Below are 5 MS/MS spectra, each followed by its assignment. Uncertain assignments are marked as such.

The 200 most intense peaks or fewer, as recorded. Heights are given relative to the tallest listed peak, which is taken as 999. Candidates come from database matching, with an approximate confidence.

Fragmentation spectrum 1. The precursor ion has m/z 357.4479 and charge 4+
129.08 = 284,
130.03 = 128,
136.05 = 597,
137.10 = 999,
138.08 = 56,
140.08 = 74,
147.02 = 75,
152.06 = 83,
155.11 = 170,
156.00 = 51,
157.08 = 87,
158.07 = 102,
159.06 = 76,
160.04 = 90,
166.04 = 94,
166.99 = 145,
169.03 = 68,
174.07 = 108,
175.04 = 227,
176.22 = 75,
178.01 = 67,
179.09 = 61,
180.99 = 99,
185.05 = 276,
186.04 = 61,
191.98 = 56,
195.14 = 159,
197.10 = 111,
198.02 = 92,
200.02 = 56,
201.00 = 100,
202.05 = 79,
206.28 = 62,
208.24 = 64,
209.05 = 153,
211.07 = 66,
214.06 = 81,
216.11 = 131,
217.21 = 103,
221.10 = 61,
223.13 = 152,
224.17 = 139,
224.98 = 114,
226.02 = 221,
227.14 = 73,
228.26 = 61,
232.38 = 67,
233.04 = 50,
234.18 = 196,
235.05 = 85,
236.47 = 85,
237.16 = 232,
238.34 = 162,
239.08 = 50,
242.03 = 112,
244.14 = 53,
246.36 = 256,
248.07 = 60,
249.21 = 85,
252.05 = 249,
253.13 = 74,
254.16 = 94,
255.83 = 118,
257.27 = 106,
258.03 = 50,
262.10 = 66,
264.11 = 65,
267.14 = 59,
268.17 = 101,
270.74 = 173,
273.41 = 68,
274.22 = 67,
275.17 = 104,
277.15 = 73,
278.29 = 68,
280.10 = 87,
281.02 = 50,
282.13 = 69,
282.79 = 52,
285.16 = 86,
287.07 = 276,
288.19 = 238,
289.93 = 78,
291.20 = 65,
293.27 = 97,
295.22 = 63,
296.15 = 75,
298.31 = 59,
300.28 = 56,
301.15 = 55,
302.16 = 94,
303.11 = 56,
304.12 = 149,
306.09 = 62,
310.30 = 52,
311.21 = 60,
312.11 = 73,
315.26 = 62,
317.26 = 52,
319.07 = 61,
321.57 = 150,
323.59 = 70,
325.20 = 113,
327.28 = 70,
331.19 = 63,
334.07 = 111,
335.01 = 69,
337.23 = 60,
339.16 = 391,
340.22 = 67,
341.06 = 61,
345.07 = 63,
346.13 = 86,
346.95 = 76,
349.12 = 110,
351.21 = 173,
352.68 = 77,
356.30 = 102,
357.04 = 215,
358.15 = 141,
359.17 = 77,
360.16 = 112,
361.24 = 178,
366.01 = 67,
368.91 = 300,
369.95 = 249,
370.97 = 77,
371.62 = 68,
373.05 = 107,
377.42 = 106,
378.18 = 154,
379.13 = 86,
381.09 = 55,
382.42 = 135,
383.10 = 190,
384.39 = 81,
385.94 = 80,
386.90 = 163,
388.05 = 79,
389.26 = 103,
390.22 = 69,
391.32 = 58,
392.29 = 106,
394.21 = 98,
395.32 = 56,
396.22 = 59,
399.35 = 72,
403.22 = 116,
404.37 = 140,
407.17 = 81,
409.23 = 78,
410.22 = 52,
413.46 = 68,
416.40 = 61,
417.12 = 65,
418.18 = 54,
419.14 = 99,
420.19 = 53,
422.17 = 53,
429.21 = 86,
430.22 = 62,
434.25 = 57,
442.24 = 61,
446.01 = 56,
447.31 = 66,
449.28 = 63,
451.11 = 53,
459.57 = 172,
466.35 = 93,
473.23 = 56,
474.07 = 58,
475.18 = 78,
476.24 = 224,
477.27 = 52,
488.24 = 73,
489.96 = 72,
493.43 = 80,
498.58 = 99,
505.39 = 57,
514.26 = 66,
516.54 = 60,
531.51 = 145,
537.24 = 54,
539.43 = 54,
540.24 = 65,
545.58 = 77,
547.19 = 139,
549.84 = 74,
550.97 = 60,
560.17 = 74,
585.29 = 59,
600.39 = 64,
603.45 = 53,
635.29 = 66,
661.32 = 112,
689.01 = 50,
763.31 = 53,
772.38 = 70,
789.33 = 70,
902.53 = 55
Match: not identified

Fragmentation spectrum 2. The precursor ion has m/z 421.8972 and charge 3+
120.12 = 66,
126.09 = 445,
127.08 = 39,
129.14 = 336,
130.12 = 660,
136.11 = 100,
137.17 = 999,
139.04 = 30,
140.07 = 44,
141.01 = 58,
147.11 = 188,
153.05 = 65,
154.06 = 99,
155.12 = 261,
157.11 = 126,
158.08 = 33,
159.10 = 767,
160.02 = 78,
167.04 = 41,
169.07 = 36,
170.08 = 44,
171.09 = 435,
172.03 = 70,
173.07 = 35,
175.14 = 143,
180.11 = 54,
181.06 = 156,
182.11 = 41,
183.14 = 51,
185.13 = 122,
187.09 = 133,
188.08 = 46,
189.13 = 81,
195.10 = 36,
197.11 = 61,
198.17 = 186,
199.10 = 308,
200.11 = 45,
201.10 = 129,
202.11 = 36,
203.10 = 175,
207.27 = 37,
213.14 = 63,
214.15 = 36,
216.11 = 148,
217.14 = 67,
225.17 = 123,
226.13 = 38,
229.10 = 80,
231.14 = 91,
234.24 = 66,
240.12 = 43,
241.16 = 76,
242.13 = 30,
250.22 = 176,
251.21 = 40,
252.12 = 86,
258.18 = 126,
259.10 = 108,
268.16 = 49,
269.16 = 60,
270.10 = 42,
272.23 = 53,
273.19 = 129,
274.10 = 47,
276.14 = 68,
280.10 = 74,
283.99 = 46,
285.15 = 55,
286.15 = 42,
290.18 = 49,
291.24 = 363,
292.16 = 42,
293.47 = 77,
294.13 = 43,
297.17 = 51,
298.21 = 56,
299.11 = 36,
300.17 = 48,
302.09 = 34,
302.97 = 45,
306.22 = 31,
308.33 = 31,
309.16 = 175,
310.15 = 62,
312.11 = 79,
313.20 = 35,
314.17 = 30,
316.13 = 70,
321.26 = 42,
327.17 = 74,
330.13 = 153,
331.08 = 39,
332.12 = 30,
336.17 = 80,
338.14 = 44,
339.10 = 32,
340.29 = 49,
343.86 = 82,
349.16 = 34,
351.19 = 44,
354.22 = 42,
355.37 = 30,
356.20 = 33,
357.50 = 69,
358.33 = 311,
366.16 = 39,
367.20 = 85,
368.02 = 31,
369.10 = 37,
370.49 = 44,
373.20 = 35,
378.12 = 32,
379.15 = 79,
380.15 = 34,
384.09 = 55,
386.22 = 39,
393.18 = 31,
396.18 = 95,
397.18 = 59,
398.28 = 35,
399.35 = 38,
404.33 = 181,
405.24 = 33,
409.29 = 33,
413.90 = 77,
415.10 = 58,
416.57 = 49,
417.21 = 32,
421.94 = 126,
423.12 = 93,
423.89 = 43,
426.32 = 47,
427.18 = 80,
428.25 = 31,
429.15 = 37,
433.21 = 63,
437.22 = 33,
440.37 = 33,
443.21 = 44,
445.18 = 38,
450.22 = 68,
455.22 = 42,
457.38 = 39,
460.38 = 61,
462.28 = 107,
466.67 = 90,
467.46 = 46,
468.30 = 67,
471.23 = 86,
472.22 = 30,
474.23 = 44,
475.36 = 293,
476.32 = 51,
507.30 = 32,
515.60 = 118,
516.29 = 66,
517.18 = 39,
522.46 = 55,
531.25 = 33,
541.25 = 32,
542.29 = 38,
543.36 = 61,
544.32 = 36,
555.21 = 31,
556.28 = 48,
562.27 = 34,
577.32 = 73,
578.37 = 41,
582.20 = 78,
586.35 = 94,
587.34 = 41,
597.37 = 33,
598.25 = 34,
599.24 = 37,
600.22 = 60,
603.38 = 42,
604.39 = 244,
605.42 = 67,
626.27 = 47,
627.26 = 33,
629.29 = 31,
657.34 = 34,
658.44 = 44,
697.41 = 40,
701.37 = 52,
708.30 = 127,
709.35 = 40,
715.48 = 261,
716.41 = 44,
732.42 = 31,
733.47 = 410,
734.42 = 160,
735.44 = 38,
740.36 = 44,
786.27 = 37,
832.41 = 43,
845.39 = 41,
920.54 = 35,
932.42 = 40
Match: ESQSVEEALK(+8)K(+8)
Confidence: 99%
Marked peaks: 137.17 y1-H2O, 155.12 y1, 189.13 a2, 199.10 b2-H2O, 273.19 y2-H2O, 291.24 y2, 358.33 y6-H2O^2, 367.20 y6^2, 404.33 y3, 405.24 y3 13C, 475.36 y4, 476.32 y4 13C, 531.25 b5, 586.35 y5-H2O, 587.34 y5-H2O 13C, 604.39 y5, 605.42 y5 13C, 715.48 y6-H2O, 716.41 y6-H2O 13C, 733.47 y6, 734.42 y6 13C

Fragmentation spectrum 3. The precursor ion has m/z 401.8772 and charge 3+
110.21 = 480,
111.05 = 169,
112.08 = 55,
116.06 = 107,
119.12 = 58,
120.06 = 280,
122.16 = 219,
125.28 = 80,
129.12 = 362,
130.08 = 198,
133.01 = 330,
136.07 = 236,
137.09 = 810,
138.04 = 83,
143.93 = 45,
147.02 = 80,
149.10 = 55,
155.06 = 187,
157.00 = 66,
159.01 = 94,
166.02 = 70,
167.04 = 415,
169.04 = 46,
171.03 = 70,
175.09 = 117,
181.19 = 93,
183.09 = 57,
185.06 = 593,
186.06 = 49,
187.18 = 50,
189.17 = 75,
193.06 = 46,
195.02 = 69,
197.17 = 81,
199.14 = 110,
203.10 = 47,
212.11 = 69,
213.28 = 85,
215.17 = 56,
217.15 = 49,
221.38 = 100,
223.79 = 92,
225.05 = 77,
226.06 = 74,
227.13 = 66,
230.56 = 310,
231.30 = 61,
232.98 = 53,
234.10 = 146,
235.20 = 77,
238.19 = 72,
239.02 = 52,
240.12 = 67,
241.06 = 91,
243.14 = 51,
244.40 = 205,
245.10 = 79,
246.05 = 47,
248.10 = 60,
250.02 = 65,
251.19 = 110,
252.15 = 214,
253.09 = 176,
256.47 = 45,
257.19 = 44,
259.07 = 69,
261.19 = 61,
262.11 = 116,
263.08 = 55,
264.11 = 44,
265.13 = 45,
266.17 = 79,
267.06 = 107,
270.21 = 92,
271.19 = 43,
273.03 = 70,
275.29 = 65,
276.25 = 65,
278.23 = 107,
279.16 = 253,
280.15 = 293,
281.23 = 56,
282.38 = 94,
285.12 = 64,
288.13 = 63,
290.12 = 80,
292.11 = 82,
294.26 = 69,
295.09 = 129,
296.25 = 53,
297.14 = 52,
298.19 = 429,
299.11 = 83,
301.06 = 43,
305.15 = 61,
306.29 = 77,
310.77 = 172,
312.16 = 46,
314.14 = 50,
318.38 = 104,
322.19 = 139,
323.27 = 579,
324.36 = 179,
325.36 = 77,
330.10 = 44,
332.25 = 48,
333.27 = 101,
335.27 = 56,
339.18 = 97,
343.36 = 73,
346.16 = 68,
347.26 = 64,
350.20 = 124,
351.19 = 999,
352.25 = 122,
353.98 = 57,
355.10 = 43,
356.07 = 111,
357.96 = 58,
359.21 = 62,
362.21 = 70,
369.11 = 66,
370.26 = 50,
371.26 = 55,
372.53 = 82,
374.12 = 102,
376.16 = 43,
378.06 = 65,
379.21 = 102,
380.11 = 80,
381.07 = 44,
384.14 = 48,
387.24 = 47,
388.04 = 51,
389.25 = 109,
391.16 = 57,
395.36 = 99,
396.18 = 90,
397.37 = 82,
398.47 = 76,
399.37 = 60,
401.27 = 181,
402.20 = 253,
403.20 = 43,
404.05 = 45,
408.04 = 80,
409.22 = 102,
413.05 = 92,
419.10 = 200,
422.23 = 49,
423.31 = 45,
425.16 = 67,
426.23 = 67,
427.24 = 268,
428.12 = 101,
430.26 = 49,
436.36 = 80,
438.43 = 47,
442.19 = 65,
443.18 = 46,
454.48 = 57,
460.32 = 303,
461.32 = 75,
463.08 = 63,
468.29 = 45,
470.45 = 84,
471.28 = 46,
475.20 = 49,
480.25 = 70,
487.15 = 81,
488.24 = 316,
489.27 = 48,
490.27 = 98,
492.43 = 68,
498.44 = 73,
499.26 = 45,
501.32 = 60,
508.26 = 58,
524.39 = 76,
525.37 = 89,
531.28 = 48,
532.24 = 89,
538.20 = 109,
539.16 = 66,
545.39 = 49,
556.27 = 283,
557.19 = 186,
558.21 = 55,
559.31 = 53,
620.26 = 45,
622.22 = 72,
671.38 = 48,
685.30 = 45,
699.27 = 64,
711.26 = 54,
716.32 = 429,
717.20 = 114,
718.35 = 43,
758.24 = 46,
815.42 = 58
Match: R(+10)LAHC(cam)EELR(+10)
Confidence: 99%
Marked peaks: 110.21 H immonium, 167.04 y1-H2O, 185.06 y1, 252.15 a2, 262.11 b2-H2O, 280.15 b2, 298.19 y2, 323.27 a3, 351.19 b3, 352.25 b3 13C, 389.25 b6^2, 409.22 y3-H2O, 427.24 y3, 428.12 y3 13C, 488.24 b4, 489.27 b4 13C, 556.27 y4, 716.32 y5, 717.20 y5 13C

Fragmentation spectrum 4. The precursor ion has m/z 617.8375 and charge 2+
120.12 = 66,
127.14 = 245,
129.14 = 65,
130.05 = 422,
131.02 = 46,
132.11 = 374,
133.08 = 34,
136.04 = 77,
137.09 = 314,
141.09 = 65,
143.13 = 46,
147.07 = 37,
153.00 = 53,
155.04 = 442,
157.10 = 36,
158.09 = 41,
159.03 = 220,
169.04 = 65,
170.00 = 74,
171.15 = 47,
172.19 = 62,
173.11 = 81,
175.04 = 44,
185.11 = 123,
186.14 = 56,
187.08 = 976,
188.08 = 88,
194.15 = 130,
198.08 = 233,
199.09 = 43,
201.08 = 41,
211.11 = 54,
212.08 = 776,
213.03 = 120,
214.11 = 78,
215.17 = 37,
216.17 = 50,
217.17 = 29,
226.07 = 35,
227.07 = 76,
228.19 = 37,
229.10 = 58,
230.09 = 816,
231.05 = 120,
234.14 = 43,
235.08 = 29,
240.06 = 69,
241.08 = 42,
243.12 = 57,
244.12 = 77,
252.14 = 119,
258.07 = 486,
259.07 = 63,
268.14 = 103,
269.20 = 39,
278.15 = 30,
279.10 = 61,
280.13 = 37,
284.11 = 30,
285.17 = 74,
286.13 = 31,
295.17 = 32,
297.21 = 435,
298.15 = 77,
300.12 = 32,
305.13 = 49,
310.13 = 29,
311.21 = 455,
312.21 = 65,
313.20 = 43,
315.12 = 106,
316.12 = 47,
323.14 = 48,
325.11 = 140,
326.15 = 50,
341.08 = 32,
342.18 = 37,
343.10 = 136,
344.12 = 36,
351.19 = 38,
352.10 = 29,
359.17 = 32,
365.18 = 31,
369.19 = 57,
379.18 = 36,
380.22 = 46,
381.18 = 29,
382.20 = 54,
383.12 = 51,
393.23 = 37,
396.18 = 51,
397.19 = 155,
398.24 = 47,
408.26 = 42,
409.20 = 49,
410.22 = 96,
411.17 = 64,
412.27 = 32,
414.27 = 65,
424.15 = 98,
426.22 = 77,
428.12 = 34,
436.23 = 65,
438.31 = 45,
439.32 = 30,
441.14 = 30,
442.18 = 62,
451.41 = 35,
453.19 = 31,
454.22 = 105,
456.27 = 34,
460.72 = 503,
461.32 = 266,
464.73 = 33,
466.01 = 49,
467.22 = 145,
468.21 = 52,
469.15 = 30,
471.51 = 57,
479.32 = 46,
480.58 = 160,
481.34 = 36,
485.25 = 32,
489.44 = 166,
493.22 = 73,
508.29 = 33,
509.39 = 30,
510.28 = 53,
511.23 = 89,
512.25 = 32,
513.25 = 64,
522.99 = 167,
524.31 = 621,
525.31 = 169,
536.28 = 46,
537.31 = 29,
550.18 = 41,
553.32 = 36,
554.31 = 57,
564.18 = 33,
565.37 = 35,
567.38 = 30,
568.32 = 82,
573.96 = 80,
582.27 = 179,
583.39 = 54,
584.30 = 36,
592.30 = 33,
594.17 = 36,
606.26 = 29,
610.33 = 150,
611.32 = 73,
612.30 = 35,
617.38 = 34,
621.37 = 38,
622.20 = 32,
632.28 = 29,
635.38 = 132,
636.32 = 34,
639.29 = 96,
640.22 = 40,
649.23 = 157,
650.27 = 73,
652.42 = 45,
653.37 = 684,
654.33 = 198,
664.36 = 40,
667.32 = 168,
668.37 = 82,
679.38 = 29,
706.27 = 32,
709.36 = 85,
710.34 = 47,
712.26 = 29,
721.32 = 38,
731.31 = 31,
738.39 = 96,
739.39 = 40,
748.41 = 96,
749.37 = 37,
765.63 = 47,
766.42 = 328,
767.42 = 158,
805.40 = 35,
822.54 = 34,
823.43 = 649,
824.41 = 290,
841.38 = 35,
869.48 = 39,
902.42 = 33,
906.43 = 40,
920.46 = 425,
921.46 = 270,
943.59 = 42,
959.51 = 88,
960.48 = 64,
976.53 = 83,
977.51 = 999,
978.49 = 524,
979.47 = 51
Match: AWGPGLEGGVVGK(+8)
Confidence: 99%
Marked peaks: 137.09 y1-H2O, 155.04 y1, 159.03 W immonium, 194.15 y2-H2O, 212.08 y2, 230.09 a2, 240.06 b2-H2O, 258.07 b2, 311.21 y3, 315.12 b3, 410.22 y4, 441.14 a5, 460.72 y10^2, 467.22 y5, 468.21 y5 13C, 489.44 y11^2, 524.31 y6, 525.31 y6 13C, 582.27 b6, 583.39 b6 13C, 653.37 y7, 654.33 y7 13C, 748.41 y8-H2O, 766.42 y8, 767.42 y8 13C, 805.40 y9-H2O, 823.43 y9, 824.41 y9 13C, 906.43 b10-H2O, 920.46 y10, 921.46 y10 13C, 959.51 y11-H2O, 977.51 y11, 978.49 y11 13C

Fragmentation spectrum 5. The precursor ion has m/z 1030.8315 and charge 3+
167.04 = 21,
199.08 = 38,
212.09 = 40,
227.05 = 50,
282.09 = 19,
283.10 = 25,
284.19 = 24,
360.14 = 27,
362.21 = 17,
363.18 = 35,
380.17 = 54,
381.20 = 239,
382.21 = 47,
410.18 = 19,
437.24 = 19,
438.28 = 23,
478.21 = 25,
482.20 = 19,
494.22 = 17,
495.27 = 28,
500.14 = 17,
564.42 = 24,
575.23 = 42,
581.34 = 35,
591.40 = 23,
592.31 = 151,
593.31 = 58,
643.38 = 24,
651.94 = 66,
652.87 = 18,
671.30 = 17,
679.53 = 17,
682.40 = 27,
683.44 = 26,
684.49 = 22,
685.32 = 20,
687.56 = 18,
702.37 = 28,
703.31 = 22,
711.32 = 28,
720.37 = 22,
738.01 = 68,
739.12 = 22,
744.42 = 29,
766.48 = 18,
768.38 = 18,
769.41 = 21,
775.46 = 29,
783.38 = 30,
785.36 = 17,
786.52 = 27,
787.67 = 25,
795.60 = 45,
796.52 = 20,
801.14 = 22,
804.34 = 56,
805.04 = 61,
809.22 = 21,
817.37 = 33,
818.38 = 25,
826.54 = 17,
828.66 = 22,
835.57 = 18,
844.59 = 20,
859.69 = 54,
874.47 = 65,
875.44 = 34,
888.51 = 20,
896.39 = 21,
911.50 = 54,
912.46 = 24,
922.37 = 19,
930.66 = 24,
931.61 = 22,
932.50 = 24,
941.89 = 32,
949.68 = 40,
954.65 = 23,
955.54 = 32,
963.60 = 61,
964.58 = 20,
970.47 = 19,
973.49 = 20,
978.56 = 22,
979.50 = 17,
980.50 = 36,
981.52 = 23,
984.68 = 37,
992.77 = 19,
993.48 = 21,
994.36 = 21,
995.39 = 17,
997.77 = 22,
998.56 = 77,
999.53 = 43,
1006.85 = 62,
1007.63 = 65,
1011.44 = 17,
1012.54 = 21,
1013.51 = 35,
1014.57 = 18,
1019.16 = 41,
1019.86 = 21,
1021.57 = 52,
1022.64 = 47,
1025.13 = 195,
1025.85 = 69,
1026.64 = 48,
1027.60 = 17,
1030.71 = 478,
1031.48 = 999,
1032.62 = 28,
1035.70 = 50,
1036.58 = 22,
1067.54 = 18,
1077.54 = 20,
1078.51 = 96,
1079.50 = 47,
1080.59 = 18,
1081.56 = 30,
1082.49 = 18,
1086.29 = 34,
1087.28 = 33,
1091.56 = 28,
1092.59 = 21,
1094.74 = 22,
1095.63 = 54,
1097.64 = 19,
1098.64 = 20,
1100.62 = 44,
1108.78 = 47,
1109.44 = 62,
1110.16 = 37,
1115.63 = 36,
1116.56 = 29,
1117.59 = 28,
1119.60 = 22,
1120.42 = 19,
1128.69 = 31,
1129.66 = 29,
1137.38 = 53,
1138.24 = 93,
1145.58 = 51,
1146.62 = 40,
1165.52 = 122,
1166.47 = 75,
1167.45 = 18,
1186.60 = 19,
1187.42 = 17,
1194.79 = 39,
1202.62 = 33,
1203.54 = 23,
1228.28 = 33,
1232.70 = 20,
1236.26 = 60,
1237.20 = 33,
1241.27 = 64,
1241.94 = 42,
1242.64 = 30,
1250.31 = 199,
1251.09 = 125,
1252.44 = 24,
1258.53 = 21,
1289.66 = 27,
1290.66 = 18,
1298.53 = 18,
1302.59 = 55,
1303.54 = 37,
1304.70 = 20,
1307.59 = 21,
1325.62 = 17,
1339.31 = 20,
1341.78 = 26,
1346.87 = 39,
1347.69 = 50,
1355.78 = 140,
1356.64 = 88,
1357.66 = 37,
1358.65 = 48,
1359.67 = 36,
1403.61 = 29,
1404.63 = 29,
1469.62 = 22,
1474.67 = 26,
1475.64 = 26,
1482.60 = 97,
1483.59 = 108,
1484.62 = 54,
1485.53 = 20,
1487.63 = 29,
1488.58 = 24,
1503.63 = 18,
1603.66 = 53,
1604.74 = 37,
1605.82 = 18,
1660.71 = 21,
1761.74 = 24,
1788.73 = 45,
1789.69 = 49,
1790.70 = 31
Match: R(+10)PFAVTTQSFGSNAEGQHSGFGPQPNPEK(+8)
Confidence: 99%
Marked peaks: 284.19 y2, 363.18 y3-H2O, 381.20 y3, 382.21 y3 13C, 478.21 y4-NH3, 482.20 b4, 495.27 y4, 581.34 b5, 592.31 y5, 593.31 y5 13C, 682.40 b6, 720.37 y6, 738.01 b14^2, 744.42 y14^2, 766.48 b7-NH3, 783.38 b7, 817.37 y7, 835.57 y16-H2O^2, 844.59 y16^2, 874.47 y8, 875.44 y8 13C, 911.50 b8, 912.46 b8 13C, 963.60 b18^2, 973.49 y19^2, 980.50 b9-H2O, 998.56 b9, 999.53 b9 13C, 1021.57 y9, 1025.13 precursor-H2O^3, 1035.70 b20^2, 1078.51 y10, 1079.50 y10 13C, 1145.58 b10, 1146.62 b10 13C, 1165.52 y11, 1166.47 y11 13C, 1202.62 b11, 1203.54 b11 13C, 1250.31 b24^2, 1289.66 b12, 1290.66 b12 13C, 1298.53 b25^2, 1302.59 y12, 1303.54 y12 13C, 1355.78 b26^2, 1403.61 b13, 1404.63 b13 13C, 1474.67 b14, 1475.64 b14 13C, 1487.63 y14, 1488.58 y14 13C, 1603.66 b15, 1604.74 b15 13C, 1660.71 b16

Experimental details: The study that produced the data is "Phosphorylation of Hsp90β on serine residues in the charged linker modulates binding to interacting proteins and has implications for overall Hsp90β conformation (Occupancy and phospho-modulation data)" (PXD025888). In terms of species, the sample is from Homo sapiens. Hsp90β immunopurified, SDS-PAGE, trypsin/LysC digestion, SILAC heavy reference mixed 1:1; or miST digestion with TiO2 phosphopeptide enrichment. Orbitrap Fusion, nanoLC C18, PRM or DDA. Spectra from Orbitrap Fusion. Fragment m/z values are accurate only to about 0.5.